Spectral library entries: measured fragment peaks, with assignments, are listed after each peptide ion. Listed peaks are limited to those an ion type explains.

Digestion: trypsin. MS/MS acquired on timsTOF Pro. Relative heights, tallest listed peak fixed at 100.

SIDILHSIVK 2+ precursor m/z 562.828
316.15 Th, 71 b3
338.18 Th, 16 LHS internal
411.22 Th, 22 b4-H2O
451.26 Th, 22 ILHS internal
462.77 Th, 18 y8^2
583.35 Th, 58 y5
661.36 Th, 42 b6-H2O
678.43 Th, 15 y6-H2O
679.37 Th, 43 b6
696.43 Th, 57 y6
766.40 Th, 18 b7
809.52 Th, 88 y7
924.55 Th, 100 y8
How sure: confident, 99%